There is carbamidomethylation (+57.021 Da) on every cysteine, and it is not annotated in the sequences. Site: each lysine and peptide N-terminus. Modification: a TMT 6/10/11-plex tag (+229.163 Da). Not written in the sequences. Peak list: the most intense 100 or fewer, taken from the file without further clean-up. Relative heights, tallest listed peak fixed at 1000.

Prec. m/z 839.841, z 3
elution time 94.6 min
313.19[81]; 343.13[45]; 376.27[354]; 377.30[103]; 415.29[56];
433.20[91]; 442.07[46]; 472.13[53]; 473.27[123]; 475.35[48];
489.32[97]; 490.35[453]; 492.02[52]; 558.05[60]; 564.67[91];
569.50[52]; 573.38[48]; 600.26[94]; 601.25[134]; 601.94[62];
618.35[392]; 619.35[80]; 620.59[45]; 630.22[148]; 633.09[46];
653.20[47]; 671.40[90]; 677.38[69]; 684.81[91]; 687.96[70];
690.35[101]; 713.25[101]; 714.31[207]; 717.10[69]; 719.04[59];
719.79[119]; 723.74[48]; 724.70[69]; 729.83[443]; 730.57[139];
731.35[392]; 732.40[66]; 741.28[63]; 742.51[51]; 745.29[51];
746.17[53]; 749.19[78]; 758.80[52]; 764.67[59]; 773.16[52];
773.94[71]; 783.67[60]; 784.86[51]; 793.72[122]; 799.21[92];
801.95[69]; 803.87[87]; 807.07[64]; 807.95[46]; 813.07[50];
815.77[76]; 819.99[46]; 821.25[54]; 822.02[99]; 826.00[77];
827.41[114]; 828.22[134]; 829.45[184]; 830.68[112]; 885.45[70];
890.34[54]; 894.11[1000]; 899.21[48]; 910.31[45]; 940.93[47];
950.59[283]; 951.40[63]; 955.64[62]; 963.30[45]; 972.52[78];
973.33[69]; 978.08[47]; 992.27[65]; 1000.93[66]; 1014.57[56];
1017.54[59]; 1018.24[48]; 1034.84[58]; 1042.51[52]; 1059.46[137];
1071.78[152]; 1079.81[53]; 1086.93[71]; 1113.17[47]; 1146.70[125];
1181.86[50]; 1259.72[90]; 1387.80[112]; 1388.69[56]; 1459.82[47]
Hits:
  LLLFLSTELQASQILQNK: 99%
Modified residues: only the fixed ones
Calculated mass: 2516.4984 Da
Explained intensity: 53%
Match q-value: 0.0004
From protein: Protein FAM98B (FAM98B, Q52LJ0)
Observed mass: 2516.501 Da
Fragment annotation: 343.13 (b1), 376.27 (y1), 377.30 (y1 M+1), 473.27 (y2-17), 490.35 (y2), 569.50 (b3), 600.26 (y3-18), 601.25 (y3-17), 618.35 (y3), 619.35 (y3 M+1), 630.22 (b9^2 or y9^2), 714.31 (y4-17), 729.83 (b11^2), 731.35 (y4), 732.40 (y4 M+1), 827.41 (y5-17), 829.45 (b5), 894.11 (b14^2), 950.59 (b15^2), 972.52 (y6), 1014.57 (b16^2), 1017.54 (b7), 1059.46 (y7), 1071.78 (b17^2), 1146.70 (b8), 1259.72 (b9), 1387.80 (b10), 1388.69 (b10 M+1)

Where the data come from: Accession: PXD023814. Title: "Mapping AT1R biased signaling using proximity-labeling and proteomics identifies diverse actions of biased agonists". The sample is from Homo sapiens. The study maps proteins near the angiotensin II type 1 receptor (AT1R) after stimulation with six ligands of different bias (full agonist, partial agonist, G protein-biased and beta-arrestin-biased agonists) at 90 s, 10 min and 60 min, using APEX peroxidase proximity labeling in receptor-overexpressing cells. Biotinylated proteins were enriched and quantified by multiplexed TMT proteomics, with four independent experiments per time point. Recorded for this sample: material: cells (streptavidin-enriched proximity-labeled proteins); genotype: doxycycline-inducible AT1R-APEX overexpression; extract: biotin-streptavidin enrichment; method: TMT multiplexed labeling, Orbitrap. The digestion used trypsin. Fragmentation type: CID. Fragment masses are of low resolution, good to about 0.5 m/z.